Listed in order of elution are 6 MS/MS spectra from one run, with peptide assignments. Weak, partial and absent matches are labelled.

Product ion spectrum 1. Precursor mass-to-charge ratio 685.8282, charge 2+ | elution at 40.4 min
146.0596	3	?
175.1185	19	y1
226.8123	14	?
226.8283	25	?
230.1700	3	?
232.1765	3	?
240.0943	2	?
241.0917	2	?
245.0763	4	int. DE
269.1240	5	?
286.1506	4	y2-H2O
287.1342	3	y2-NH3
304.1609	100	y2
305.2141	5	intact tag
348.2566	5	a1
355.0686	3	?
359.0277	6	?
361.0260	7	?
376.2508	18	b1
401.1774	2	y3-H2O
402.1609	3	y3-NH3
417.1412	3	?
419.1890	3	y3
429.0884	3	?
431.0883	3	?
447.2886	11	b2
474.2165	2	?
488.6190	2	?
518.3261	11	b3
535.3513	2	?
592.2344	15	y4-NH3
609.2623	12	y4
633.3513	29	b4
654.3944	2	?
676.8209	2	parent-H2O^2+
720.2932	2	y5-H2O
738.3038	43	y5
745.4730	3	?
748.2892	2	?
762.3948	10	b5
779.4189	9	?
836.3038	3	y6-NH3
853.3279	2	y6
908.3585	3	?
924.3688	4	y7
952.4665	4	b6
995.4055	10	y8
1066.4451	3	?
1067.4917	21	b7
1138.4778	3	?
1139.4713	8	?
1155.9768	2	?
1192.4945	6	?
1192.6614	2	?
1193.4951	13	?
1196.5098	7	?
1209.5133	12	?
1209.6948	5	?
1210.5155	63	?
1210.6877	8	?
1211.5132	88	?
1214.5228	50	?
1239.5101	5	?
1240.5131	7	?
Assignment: [TMTpro]-AAADEW[Trp->Kynurenin]DER
Confidence: 90%
Elemental formula: C51[13C]7H88N14[15N]2O22 | Calculated monoisotopic mass: 1369.6435 Da | Backbone bonds with an ion: 8 of 8 | Measured neutral mass: 1369.642 Da | Order taken from the database: none

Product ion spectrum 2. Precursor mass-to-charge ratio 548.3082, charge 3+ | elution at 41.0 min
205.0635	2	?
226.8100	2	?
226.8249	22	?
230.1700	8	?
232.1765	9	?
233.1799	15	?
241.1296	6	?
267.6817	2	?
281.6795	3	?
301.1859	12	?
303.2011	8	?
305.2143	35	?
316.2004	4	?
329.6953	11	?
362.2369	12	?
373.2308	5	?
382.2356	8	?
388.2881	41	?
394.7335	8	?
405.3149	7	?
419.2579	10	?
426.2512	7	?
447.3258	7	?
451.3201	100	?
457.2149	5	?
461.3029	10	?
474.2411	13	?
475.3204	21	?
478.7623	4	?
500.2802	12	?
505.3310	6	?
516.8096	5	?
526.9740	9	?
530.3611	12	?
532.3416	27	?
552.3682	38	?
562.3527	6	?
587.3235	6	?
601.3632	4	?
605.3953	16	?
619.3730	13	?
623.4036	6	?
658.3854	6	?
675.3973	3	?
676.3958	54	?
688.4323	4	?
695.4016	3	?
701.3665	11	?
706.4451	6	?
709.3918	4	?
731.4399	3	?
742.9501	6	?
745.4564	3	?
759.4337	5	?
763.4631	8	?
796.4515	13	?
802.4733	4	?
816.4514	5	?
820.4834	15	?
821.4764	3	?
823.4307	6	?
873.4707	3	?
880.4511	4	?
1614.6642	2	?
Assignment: unknown
Measured neutral mass: 1641.903 Da

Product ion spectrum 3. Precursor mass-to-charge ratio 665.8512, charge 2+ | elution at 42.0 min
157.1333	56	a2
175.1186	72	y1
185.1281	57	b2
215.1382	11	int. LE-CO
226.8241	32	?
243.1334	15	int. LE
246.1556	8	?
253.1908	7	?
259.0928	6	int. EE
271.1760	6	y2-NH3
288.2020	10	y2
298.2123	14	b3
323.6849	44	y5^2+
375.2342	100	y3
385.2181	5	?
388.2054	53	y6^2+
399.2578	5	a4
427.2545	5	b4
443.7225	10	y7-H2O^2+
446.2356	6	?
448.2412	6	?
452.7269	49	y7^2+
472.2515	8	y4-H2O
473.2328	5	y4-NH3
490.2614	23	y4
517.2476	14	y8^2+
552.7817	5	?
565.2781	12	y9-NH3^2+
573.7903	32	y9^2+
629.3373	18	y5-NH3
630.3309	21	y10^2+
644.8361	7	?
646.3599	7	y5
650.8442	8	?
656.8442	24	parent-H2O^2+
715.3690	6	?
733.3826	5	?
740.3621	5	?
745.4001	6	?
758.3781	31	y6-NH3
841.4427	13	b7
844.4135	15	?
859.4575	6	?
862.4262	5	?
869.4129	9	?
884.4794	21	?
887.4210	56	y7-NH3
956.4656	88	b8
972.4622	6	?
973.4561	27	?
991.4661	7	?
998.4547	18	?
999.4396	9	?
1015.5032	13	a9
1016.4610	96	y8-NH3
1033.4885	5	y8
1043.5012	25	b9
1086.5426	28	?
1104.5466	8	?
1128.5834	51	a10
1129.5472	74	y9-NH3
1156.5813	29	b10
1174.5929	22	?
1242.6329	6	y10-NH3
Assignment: ALLEEERDSLR
Confidence: 99%
Elemental formula: C55H95N17O21 | Calculated monoisotopic mass: 1329.6888 Da | Backbone bonds with an ion: 10 of 10 | Source protein: Small ribosomal subunit protein bS1 (rpsA, Q6MP05) | Measured neutral mass: 1329.688 Da | Order taken from the database: none

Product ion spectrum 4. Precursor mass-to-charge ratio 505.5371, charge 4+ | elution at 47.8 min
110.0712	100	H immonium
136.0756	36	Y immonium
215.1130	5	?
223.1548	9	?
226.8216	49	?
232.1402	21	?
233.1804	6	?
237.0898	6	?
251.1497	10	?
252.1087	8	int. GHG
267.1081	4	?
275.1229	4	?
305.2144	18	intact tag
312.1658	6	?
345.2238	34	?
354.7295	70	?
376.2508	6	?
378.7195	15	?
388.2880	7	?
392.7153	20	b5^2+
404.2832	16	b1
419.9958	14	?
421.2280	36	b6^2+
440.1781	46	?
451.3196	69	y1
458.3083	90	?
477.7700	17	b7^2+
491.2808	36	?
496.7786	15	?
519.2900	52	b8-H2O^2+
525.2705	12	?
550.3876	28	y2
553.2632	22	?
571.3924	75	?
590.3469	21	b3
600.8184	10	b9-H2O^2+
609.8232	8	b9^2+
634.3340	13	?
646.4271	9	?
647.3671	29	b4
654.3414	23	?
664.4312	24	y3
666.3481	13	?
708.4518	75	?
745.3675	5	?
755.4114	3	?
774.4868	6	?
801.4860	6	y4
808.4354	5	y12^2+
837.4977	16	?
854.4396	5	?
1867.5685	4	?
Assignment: [TMTpro]-VN[Deamidated]AGHGLTYHNVK[TMTpro]
Confidence: 98%
Elemental formula: C78[13C]14H145N21[15N]4O25 | Calculated monoisotopic mass: 2018.1195 Da | Backbone bonds with an ion: 10 of 12 | Measured neutral mass: 2018.119 Da | Order taken from the database: N2-A3, T8-Y9

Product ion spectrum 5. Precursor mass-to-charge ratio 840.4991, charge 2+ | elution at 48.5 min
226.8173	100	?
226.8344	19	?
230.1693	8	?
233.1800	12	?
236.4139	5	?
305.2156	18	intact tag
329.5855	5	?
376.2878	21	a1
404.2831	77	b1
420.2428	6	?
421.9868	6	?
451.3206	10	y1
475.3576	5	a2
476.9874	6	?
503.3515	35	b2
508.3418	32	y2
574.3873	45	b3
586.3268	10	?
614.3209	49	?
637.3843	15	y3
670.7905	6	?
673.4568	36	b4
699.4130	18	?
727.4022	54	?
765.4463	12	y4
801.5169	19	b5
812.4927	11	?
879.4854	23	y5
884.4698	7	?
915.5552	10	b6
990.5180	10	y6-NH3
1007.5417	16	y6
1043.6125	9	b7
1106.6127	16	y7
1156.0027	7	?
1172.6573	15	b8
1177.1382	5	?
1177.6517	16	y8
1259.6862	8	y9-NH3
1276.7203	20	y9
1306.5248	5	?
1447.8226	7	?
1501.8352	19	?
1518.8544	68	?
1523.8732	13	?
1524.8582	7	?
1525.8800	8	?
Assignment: [TMTpro]-VVAVQNQQ[Deamidated]GK[TMTpro]
Confidence: 99%
Elemental formula: C61[13C]14H128N16[15N]4O22 | Calculated monoisotopic mass: 1678.9863 Da | Backbone bonds with an ion: 9 of 9 | Measured neutral mass: 1678.984 Da | Order taken from the database: none

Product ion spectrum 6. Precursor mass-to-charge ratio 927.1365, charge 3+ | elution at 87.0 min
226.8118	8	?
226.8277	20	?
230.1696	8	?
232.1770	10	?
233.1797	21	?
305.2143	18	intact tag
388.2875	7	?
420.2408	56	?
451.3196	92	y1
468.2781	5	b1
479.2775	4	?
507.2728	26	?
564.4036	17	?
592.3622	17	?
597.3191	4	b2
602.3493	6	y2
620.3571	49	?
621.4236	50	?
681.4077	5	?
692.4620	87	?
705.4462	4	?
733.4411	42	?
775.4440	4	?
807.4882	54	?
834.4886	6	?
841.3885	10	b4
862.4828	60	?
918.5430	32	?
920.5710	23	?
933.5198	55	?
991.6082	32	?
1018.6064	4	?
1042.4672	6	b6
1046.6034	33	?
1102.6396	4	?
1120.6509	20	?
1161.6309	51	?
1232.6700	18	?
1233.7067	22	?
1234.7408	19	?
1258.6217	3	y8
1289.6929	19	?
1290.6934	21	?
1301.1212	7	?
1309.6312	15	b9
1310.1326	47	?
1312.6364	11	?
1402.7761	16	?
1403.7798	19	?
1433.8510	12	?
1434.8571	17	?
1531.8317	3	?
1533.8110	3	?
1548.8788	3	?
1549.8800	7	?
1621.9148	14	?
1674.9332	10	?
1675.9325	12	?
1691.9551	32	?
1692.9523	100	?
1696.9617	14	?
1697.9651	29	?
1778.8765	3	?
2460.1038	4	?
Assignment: [TMTpro]-YEEDNSPLGVIGSFTYTEK[TMTpro], carrying a sodium ion in place of a proton (+21.982 Da) at an undetermined site
Confidence: 40%
Measured neutral mass: 2778.388 Da

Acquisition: Digest: trypsin. Tandem mass spectra were obtained on Orbitrap Fusion Lumos.